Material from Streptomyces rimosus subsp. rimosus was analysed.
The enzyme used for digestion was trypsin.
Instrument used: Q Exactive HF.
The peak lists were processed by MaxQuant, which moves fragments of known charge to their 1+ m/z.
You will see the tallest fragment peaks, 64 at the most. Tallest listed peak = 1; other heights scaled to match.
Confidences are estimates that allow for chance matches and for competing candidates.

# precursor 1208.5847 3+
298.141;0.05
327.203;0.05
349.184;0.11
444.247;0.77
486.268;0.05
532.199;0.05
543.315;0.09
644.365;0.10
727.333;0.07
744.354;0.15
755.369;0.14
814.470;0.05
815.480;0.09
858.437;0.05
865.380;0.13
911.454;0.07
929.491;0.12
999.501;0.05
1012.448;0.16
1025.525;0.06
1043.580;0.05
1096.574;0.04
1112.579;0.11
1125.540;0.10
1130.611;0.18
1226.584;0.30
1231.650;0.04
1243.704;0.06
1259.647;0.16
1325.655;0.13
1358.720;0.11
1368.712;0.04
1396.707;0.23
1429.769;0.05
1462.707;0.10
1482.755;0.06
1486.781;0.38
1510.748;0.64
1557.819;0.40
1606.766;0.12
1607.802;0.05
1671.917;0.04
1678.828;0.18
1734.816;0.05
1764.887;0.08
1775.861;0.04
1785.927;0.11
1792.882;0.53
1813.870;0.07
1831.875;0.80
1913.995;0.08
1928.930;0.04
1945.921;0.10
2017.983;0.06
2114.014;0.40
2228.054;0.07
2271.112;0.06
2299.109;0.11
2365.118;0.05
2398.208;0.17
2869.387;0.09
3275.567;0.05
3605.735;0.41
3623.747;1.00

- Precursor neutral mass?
  3622.732 Da, calculated as (m/z − 1.00728) × 3.

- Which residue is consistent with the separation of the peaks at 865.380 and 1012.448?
  The match is phenylalanine (F): gap 147.068, residue mass 147.068.

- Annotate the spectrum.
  [(349.184, "y3"), (865.380, "y8"), (1012.448, "y9"), (1125.540, "y10"), (1226.584, "y11"), (1325.655, "y12"), (1462.707, "y13"), (1606.766, "y15"), (1734.816, "y17"), (1831.875, "y18"), (1945.921, "y19"), (2114.014, "y21"), (2228.054, "y22"), (2365.118, "y23"), (2869.387, "y27"), (486.268, "b4"), (755.369, "b7"), (999.501, "b9"), (1112.579, "b10"), (1259.647, "b11"), (1396.707, "b12"), (1510.748, "b13"), (1607.802, "b14"), (1678.828, "b15"), (1792.882, "b16"), (2017.983, "b19"), (2299.109, "b22"), (3275.567, "b31"), (1813.870, "y18-H2O"), (1775.861, "b16-NH3"), (1928.930, "b18-H2O"), (1231.650, "a11"), (1368.712, "a12"), (1482.755, "a13"), (1764.887, "a16"), (2271.112, "a22"), (3623.747, "precursor")]

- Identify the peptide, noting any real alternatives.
  SELRPGDMLLFHNPANPGAGSHVTLFGGWTDSSR (confidence 0.99)

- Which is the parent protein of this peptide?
  NlpC/P60 domain-containing protein (SRIMR7_26005, A0ABY3Z630), residues 183 to 216.

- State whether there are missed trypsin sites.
  None.